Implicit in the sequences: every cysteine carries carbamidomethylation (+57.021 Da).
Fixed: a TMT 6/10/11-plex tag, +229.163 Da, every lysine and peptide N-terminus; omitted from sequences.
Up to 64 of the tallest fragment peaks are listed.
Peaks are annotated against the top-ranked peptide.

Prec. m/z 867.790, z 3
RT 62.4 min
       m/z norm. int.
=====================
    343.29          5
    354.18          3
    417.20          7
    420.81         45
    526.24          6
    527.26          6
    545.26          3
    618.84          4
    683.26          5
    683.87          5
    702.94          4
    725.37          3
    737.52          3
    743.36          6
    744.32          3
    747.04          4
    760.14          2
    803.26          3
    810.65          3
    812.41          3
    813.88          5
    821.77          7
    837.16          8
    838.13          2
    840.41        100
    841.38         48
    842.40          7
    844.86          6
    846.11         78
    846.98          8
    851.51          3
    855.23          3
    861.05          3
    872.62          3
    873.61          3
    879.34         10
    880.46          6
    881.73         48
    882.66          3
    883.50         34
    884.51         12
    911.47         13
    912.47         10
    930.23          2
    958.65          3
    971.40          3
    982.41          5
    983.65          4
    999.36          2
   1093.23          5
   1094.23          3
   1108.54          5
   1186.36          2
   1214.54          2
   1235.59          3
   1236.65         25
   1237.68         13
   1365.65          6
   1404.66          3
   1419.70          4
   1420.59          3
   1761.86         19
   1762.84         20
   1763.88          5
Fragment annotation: {"y4": 417.20, "y5 +Q": 545.26, "y7 +PT": 743.36, "y8 +P": 840.41, "y8++": 420.81, "y9 +A": 911.47, "y10 +A": 982.41, "y14": 1365.65, "y14++": 683.26, "b1 +L": 343.29, "b6": 812.41, "b7 +A": 883.50, "b9 +PQ": 1108.54, "b10 +Q": 1236.65, "b12 +PA": 1404.66, "b12++": 702.94, "b14++ +SQ": 810.65, "b15++ +A": 846.11, "b16 +A": 1761.86, "b16++": 881.73, "b20++": 1093.23, "b13-H2O++": 737.52, "b16-H2O++": 872.62, "y7 13C": 744.32, "y8 13C": 841.38, "b7 13C": 884.51, "y9 13C": 912.47, "b10 13C": 1237.68, "b16 13C": 1762.84}
Candidates, best first:
1. LPSPTSAPQQPASQAAPPTQGQGR, 99%
Formula: C108[13C]4H182N33[15N]O37 | Calculated monoisotopic mass: 2600.3510 Da | Matched intensity: 78% | Cleavages seen: 12 of 23 | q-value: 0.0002 | Protein: Synapsin-1 (SYN1, P17600) | Observed mass: 2600.348 Da | Residues whose order the peaks leave open: P2-S6, P8-Q9, P11-A12, S13-Q14, P18-T19, G21-R24

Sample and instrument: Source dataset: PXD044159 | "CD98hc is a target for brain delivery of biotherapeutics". The biological material was derived from Homo sapiens. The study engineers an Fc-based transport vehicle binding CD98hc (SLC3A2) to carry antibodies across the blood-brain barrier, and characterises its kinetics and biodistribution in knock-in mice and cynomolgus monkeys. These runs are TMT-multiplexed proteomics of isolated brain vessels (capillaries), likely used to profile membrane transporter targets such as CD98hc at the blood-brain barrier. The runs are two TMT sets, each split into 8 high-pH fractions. Protease for the digest: trypsin. Note that the data were acquired on Orbitrap Fusion with CID fragmentation. Low-resolution MS/MS; allow 0.5 m/z on fragment masses.